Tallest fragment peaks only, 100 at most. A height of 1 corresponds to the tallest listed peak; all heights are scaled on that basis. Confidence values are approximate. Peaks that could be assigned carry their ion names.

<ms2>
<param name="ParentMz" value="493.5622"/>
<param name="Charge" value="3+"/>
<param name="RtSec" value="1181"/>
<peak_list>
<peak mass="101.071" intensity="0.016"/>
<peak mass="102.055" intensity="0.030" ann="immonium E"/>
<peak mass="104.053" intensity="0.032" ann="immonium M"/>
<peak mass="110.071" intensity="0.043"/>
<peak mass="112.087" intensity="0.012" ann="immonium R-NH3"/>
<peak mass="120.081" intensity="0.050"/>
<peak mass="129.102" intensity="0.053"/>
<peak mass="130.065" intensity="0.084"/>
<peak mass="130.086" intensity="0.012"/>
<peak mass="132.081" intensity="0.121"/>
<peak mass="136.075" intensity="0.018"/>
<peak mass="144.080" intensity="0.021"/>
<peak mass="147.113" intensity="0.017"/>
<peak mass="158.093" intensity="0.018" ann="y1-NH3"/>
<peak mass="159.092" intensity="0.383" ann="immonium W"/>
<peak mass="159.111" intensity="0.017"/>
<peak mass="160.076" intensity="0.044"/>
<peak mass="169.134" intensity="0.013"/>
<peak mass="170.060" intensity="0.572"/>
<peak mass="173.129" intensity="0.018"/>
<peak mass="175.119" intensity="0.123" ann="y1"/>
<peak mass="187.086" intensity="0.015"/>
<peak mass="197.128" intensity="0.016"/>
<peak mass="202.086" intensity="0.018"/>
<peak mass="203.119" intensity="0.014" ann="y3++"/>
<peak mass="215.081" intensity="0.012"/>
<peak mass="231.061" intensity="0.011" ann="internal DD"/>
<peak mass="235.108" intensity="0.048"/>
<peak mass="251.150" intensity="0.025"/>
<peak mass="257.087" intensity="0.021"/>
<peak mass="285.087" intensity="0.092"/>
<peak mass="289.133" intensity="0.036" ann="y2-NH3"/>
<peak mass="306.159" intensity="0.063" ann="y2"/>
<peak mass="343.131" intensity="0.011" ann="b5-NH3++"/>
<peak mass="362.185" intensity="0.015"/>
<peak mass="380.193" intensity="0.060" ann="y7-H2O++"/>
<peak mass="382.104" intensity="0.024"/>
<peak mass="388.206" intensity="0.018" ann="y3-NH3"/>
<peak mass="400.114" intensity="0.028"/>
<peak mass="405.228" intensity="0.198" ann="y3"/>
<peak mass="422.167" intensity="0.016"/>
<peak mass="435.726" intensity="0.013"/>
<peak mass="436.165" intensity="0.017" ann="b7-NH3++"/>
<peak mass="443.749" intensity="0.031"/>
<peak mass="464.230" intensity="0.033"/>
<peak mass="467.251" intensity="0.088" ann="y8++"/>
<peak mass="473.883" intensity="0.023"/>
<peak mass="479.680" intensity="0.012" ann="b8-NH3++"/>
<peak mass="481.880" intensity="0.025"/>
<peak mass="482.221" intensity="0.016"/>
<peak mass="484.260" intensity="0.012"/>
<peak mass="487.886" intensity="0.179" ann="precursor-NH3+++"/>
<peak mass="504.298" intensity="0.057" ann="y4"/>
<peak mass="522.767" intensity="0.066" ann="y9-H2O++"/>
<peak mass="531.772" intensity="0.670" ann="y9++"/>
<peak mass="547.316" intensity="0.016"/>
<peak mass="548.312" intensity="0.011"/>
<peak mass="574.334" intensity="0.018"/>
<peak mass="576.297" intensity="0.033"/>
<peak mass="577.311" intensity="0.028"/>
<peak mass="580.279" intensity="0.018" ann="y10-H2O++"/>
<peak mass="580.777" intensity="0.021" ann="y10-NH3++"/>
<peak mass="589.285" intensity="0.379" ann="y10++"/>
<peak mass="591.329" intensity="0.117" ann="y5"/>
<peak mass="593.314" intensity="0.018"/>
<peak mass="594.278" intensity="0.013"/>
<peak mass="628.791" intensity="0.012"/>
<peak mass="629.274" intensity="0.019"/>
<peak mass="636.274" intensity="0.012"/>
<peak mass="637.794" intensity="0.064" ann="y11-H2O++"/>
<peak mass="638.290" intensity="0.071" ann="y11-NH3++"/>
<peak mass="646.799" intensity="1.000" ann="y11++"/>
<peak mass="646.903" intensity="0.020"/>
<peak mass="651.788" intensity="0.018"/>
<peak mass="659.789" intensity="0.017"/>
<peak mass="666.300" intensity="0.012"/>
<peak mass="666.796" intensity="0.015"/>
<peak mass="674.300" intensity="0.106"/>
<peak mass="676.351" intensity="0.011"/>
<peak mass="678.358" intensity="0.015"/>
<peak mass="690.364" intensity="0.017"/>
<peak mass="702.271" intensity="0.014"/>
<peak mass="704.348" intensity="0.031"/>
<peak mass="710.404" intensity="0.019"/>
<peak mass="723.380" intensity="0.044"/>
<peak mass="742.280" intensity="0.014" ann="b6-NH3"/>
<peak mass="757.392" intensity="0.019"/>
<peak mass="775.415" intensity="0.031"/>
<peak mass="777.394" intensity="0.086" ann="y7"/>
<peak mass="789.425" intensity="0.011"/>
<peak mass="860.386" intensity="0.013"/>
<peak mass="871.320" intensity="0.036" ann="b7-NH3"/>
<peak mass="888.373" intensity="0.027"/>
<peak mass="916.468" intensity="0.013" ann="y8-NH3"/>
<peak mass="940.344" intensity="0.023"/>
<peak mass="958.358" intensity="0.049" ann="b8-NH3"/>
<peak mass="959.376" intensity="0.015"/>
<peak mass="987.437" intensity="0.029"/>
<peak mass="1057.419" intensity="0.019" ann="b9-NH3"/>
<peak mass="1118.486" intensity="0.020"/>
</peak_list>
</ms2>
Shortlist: {"WDDERGESVVMR": "high, 99%"}
PTMs: none
Formula: C61H95N19O22S
Mass error: +1.9 ppm
Explained intensity: 64%
Backbone bonds with an ion: 10 of 11
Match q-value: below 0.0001
Protein: Aspartyl/glutamyl-tRNA(Asn/Gln) amidotransferase subunit B (gatB, B2UMA7)
Observed mass: 1477.665 Da

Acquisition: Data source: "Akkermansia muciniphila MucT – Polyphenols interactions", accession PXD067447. The sample material stems from Akkermansia muciniphila ATCC BAA-835. enzyme=trypsin. Mass spectrometer Orbitrap Exploris 480, fragmentation HCD.